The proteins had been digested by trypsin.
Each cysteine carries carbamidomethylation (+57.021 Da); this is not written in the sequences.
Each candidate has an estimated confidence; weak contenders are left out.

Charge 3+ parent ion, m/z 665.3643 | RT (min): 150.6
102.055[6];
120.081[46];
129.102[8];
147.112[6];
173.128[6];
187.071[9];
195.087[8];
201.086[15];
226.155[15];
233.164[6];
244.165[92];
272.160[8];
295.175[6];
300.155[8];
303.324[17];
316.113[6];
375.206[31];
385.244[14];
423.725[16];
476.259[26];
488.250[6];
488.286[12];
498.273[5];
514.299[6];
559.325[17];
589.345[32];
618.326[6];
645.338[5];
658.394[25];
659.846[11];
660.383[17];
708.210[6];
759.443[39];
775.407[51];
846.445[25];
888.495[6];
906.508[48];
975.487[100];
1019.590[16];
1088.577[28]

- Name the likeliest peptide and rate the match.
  {"HGPIALADAELFTVALMPK": 0.99}

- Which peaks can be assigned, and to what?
  imm(E) = 102.06 | imm(F) = 120.08 | y1-H2O = 129.10 | y1 = 147.11 | int AD = 187.07 | b2 = 195.09 | int AE = 201.09 | y2-H2O = 226.16 | y2 = 244.17 | int TVA = 272.16 | b6(2+) = 295.18 | int LAD = 300.16 | int DAE = 316.11 | y3 = 375.21 | int TVAL = 385.24 | b9(2+) = 423.73 | b5 = 476.26 | b10(2+) = 488.25 | y4 = 488.29 | y5 = 559.33 | b6 = 589.35 | b12(2+) = 618.33 | y6 = 658.39 | b13-H2O(2+) = 659.85 | b7 = 660.38 | y7 = 759.44 | b8 = 775.41 | b9 = 846.45 | y8-H2O = 888.50 | y8 = 906.51 | b10 = 975.49 | y9 = 1019.59 | b11 = 1088.58

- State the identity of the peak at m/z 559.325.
  The peak at m/z 559.325 is the ion y5, which here means the last 5 residues (ALMPK), charge 1+.

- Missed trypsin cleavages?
  No missed sites.

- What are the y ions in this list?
  y1, y2, y3, y4, y5, y6, y7, y8 and y9.

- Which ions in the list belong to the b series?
  b2, b5, b6, b7, b8, b9, b10, b11 and b12.